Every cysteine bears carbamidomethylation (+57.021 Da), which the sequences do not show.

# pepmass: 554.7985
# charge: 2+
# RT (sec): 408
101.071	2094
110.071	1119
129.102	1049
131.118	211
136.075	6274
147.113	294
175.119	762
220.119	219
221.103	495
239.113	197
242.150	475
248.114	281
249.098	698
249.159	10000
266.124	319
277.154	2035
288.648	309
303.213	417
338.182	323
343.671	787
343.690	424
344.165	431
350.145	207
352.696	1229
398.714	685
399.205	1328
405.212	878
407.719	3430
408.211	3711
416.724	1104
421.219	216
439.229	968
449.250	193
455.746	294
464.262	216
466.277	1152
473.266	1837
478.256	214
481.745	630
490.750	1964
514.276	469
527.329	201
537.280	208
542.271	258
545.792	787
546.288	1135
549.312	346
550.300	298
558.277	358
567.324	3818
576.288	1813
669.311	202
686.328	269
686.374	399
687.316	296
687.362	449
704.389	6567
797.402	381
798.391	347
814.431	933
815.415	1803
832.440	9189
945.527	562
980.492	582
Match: YIQHTYRK
Confidence: 0.99
Formula: C51H77N15O13
Monoisotopic mass: 1107.5825 Da
Bond coverage: 7 of 7
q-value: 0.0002
From protein: Rho GDP-dissociation inhibitor 1 (ARHGDIA, P52565)
Residues: 128-135
Organism: Homo sapiens
Measured neutral mass: 1107.582 Da
Stretches of unproven order: none
Marked peaks:
- y1, 147.11
- y2, 303.21
- y3, 466.28
- y4, 567.32
- y5, 704.39
- y5(2+), 352.70
- y6, 832.44
- y6(2+), 416.72
- y7, 945.53
- y7(2+), 473.27
- b2, 277.15
- b3, 405.21
- b4, 542.27
- b7(2+), 481.75
- y1-H2O, 129.10
- y3-NH3, 449.25
- y4-H2O, 549.31
- y4-NH3, 550.30
- y5-H2O, 686.37
- y5-NH3, 687.36
- y5-H2O(2+), 343.69
- y6-H2O, 814.43
- y6-NH3, 815.42
- y6-H2O(2+), 407.72
- y6-NH3(2+), 408.21
- y7-H2O(2+), 464.26
- a2, 249.16
- a4, 514.28
- prec-H2O(2+), 545.79
- prec-NH3(2+), 546.29
- int HT-H2O, 221.10
- int HT, 239.11
- int IQ, 242.15
- int QH, 266.12
- int TYR, 421.22
- int HTYR, 558.28
- immonium Q, 101.07
- immonium H, 110.07
- immonium Y, 136.08

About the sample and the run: Sample origin: Homo sapiens. Sample details: material: right atrium biopsy; clinical group: mitral valve regurgitation; fraction: 1. Proteolytic enzyme: trypsin. MS/MS on Q Exactive, fragmentation by HCD.